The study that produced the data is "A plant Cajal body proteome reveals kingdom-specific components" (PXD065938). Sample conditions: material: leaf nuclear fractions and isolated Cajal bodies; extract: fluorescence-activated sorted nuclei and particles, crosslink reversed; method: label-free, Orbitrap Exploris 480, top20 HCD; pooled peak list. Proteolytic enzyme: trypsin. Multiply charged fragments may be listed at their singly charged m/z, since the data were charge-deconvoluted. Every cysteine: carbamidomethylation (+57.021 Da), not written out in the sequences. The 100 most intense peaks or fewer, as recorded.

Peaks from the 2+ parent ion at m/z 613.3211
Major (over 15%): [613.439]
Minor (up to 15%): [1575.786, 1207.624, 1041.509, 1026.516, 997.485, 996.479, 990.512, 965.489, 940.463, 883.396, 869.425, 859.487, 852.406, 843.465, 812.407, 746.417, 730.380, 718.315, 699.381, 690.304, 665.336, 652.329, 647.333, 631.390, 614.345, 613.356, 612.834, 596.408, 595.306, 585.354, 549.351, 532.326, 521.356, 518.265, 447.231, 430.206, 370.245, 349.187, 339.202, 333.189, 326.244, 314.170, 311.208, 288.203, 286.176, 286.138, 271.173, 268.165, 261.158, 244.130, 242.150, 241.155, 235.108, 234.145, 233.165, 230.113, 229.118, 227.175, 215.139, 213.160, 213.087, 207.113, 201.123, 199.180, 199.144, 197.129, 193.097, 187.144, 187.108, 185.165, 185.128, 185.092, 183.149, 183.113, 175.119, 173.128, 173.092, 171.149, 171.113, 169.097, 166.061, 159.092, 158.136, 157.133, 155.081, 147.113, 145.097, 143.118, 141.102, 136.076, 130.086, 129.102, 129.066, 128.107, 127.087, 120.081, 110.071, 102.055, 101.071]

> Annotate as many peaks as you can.
m/z 175.119: y1
m/z 333.189: y3
m/z 447.231: y4
m/z 518.265: y5
m/z 665.336: y6
m/z 812.407: y7
m/z 869.425: y8
m/z 940.463: y9
m/z 1041.509: y10
m/z 185.128: b2
m/z 286.176: b3
m/z 430.206: y4-NH3
m/z 852.406: y8-NH3
m/z 268.165: b3-H2O
m/z 339.202: b4-H2O
m/z 157.133: a2
m/z 101.071: int(AG-CO)
m/z 129.066: int(AG)
m/z 145.097: int(TA-CO)
m/z 155.081: int(TA-H2O)
m/z 173.092: int(TA)
m/z 187.144: int(IT-CO)
m/z 197.129: int(IT-H2O)
m/z 215.139: int(IT)
m/z 230.113: int(TAG)
m/z 120.081: immonium F
m/z 158.136: a2 13C

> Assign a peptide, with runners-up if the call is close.
AITAGFFANASR
Confidence in the match: 0.99
Also possible: n/a

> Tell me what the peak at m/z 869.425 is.
What appears at m/z 869.425 is y8, namely the last 8 residues (GFFANASR), charge 1+.

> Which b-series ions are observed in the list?
b2 and b3.

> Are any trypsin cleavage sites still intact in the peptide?
The peptide contains none.